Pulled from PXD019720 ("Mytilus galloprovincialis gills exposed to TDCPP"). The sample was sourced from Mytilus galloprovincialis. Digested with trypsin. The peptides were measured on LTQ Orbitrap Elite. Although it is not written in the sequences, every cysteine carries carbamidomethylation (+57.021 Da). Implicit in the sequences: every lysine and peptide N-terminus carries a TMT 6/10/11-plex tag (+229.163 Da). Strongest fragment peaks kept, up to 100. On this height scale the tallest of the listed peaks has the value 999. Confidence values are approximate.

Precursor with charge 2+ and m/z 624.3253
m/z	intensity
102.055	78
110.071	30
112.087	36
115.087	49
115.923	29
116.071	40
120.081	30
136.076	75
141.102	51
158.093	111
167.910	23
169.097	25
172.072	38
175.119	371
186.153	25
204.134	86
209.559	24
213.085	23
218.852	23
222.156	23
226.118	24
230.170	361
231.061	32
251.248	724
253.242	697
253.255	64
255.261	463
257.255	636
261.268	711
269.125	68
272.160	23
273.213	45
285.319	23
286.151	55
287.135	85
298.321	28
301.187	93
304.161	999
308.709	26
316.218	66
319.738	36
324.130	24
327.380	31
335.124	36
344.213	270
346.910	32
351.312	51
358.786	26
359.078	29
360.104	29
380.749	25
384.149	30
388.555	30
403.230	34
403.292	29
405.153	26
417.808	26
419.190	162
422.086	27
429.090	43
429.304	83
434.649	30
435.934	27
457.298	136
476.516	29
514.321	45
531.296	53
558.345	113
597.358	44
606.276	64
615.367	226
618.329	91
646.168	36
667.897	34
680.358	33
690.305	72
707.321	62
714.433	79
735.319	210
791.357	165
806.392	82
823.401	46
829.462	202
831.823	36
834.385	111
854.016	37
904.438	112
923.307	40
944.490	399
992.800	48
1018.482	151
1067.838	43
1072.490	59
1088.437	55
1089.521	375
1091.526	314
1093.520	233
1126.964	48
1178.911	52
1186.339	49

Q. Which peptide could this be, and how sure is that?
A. NLTGVDDER (99%)

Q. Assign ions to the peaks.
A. Imm-E = 102.055; Imm-R-NH3 = 112.087; y1-NH3 = 158.093; y1 = 175.119; intact tag = 230.170; int. LTG = 272.160; y2-H2O = 286.151; y2-NH3 = 287.135; y2 = 304.161; a1 = 316.218; b1 = 344.213; int. DDE = 360.104; y3 = 419.190; a2 = 429.304; b2 = 457.298; b3 = 558.345; b4-H2O = 597.358; b4 = 615.367; y6 = 690.305; b5 = 714.433; y7 = 791.357; b6 = 829.462; y8 = 904.438; b7 = 944.490

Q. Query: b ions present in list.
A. b1, b2, b3, b4, b5, b6 and b7.